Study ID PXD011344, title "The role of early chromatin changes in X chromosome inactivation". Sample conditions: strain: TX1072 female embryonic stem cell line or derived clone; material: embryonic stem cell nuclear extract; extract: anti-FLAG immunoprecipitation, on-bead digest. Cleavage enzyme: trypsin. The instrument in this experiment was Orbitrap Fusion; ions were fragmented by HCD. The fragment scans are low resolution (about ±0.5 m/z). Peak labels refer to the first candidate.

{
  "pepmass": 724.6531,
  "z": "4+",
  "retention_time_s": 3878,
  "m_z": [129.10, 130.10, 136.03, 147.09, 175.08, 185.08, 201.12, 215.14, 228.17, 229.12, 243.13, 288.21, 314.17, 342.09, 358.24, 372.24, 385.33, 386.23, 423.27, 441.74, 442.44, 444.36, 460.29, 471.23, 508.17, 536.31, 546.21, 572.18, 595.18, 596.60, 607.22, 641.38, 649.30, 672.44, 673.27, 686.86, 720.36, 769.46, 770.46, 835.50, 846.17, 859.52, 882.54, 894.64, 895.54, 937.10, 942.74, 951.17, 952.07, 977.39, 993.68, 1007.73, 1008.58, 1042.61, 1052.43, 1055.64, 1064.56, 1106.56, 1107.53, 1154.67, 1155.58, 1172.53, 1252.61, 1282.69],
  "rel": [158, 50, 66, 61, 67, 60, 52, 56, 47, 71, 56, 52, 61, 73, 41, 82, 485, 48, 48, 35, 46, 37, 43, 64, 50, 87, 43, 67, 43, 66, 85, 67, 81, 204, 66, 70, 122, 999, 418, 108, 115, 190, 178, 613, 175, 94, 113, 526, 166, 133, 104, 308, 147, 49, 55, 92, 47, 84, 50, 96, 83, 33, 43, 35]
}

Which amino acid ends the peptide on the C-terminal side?
K = lysine.

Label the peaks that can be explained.
y1-H2O = 129.10, b2 = 175.08, y5²⁺ = 288.21, y7²⁺ = 385.33, y4 = 460.29, b7 = 649.30, y6 = 672.44, y6 iso1 = 673.27, precursor-H2O⁴⁺ = 720.36, y7 = 769.46, y7 iso1 = 770.46, b9 = 859.52, y8 = 882.54, b18²⁺ = 894.64, y27³⁺ = 937.10, b19²⁺ = 951.17, b20²⁺ = 1007.73, b11 = 1055.64, b12 = 1154.67, b12 iso1 = 1155.58, b13 = 1282.69

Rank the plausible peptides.
SSGTSTKPLPVVKESSSDLLLPPDIISK [0.99]

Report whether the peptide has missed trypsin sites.
It contains 1, located after K13.

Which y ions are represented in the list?
y4, y5, y6, y7, y8 and y27.

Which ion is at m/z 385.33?
The m/z 385.33 peak is y7²⁺, meaning the last 7 residues (PPDIISK), charge 2+.

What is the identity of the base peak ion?
Ion y7 is the peak at m/z 769.46: the last 7 residues (PPDIISK), charge 1+.